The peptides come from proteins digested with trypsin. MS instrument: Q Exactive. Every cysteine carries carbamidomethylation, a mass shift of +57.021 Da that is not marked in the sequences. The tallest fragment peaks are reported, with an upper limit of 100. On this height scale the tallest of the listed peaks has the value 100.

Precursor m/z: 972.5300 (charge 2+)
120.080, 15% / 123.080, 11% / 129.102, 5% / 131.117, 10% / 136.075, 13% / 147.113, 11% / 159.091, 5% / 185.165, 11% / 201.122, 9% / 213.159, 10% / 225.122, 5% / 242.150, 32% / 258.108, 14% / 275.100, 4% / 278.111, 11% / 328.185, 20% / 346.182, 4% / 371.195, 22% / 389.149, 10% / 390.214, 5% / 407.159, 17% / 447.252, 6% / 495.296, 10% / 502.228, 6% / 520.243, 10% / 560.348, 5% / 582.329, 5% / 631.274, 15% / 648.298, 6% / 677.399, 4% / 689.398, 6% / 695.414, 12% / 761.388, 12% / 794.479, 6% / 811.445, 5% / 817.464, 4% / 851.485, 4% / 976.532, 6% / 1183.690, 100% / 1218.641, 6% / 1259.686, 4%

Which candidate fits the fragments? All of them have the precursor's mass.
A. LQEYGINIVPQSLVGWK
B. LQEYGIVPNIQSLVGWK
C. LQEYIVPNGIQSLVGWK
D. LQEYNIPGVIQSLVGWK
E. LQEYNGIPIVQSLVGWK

Choice D, LQEYNIPGVIQSLVGWK.

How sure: 0.99
Labelled peaks: y1 +K = 147.113 | y3 +GW = 390.214 | y6 +SLV = 689.398 | y7 +Q = 817.464 | y11 = 1183.690 | b2 +LQ = 242.150 | b3 +E = 371.195 | b5 +YN = 648.298 | b6 +I = 761.388 | y1-18 = 129.102 | b2-17 = 225.122 | b5-17 = 631.274 | int VI-28 = 185.165 | int SL = 201.122 | int VI = 213.159 | int QE = 258.108 | int EYN-18 = 389.149 | int EYN = 407.159 | int PGVIQ = 495.296 | int EYNI = 520.243 | int PGVIQS = 582.329 | imm(Y) = 136.075 | imm(W) = 159.091